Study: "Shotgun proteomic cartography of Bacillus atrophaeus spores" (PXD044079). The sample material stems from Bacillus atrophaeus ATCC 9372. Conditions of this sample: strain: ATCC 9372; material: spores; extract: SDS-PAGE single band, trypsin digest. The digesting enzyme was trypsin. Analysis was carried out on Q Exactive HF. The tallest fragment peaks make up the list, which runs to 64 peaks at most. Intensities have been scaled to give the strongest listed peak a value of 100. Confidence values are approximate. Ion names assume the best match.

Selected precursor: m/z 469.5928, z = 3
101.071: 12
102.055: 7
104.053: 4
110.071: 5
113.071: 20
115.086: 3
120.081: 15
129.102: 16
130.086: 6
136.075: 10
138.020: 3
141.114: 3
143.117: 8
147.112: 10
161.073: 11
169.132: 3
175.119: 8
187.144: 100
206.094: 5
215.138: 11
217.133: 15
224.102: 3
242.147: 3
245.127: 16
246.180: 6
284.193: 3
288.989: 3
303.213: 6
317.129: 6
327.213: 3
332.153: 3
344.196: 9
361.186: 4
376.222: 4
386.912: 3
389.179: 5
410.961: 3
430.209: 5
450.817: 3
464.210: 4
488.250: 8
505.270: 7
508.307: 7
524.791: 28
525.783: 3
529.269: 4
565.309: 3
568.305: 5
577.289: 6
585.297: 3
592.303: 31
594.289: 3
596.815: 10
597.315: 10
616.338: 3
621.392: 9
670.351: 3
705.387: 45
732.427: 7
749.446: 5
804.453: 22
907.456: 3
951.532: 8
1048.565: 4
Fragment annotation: 187.144 a2+; 705.387 y6+; 592.303 y5+; 524.791 y9++; 804.453 y7+; 129.102 y1-H2O+; 245.127 int(PF); 217.133 int(PF-CO); 120.081 immonium F; 215.138 b2+; 597.315 y11++ isotope; 147.112 y1+; 596.815 y11++; 344.196 y6-H2O++; 488.250 y4-NH3+; 951.532 y8+; 505.270 y4+; 130.086 y1-NH3+; 303.213 y2+; 389.179 int(GSPF); 568.305 y10++; 1048.565 y9+; 585.297 b6-H2O+
Proposed peptide: TLGSPFVLSSDRK [0.99]
Mods: none; Precursor mass error: +0.0 ppm; Explained intensity: 64%; Bond coverage: 10 of 12; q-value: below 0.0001; From protein: NAD kinase (ppnK, A0ABM5M019); Location: 197-209; Protein's organism: Bacillus atrophaeus; Neutral mass: 1405.757 Da